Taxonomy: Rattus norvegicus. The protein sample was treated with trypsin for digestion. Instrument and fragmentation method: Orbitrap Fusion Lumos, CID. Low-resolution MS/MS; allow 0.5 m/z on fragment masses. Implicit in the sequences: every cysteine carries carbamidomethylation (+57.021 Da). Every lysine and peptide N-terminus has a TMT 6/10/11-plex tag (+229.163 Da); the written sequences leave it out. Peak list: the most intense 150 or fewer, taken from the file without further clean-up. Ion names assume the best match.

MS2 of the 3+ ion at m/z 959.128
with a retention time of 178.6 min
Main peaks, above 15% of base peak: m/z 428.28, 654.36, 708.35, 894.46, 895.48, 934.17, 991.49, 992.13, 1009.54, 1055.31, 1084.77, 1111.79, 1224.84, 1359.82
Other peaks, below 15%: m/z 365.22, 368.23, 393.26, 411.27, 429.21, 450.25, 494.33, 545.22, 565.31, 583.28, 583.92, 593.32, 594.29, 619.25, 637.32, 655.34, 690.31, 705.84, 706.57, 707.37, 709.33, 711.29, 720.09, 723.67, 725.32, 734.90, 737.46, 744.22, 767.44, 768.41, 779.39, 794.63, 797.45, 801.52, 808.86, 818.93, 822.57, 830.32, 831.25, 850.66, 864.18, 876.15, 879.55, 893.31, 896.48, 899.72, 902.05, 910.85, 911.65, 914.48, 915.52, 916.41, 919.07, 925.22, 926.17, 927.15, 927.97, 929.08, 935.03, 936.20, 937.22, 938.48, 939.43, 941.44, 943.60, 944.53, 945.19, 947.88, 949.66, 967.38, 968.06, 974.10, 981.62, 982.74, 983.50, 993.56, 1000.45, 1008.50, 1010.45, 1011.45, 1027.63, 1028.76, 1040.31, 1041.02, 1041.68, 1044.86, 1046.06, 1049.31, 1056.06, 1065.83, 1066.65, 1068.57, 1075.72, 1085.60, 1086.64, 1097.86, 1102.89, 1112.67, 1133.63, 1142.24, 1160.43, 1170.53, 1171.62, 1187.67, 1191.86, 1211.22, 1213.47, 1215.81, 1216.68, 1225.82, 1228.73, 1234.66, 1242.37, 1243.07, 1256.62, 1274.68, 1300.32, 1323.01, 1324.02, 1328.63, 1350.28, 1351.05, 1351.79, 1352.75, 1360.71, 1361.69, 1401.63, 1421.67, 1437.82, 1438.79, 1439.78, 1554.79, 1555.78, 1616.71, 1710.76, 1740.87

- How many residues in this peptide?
  It has 23 residues.

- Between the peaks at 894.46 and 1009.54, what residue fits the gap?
  Between the peaks lies a gap of 115.08, matching aspartate (D), for which the residue mass is 115.03.

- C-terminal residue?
  R, arginine.

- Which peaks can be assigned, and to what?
  428.28 (y4), 654.36 (y6), 767.44 (y7), 914.48 (y8), 1027.63 (y9), 1187.67 (y10), 1274.68 (y11), 1437.82 (y12), 1710.76 (y15), 934.17 (y16++), 991.49 (y17++), 1084.77 (y19++), 1142.24 (y20++), 1242.37 (y22++), 393.26 (b1), 494.33 (b2), 593.32 (b3), 708.35 (b4), 779.39 (b5), 894.46 (b6), 1009.54 (b7), 583.28 (b8++), 720.09 (b11++), 801.52 (b12++), 981.62 (b15++), 1055.31 (b16++), 1111.79 (b17++), 1224.84 (b19++), 1351.05 (b22++), 411.27 (y4-NH3), 637.32 (y6-NH3), 925.22 (b14++ or y16-H2O++), 429.21 (y4 isotope), 594.29 (b3 isotope), 709.33 (b4 isotope), 768.41 (y7 isotope), 895.48 (b6 isotope), 915.52 (y8 isotope), 1010.45 (b7 isotope), 1028.76 (y9 isotope)

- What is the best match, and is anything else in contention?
  YTVDADDRSGEYSCIFLPEPVGR (confident)